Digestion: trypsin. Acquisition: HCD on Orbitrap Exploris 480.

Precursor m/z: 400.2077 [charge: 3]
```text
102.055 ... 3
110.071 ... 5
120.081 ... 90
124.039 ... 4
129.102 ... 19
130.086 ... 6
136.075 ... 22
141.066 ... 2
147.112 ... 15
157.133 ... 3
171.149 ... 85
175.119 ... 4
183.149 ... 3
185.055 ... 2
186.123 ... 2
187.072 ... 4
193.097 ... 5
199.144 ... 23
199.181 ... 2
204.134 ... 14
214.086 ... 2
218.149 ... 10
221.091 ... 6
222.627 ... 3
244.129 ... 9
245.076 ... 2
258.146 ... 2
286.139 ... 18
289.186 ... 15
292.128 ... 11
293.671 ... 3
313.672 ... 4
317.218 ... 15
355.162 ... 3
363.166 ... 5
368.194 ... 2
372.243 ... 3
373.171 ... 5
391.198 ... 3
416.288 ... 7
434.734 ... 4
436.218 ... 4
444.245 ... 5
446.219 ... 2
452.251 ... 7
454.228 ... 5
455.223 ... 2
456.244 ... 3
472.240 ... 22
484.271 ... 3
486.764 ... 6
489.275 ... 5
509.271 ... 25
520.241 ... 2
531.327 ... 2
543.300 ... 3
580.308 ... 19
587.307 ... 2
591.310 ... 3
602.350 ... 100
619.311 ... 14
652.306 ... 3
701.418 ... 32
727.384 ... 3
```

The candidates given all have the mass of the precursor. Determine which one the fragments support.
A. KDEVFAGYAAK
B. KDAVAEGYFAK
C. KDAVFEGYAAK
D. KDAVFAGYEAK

Best fit: A
Per candidate, the matched b and y ions number 10 for A, 3 for B, 6 for C and 3 for D.

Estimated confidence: very high
Interpreted peaks: 147.11 y1; 218.15 y2; 289.19 y3; 452.25 y4; 509.27 y5; 580.31 y6; 244.13 b2; 373.17 b3; 472.24 b4; 619.31 b5; 129.10 y1-H2O; 130.09 y1-NH3; 355.16 b3-H2O; 454.23 b4-H2O; 444.25 a4; 591.31 a5; 292.13 internal AGY; 363.17 internal AGYA; 102.06 Imm-E; 120.08 Imm-F; 136.08 Imm-Y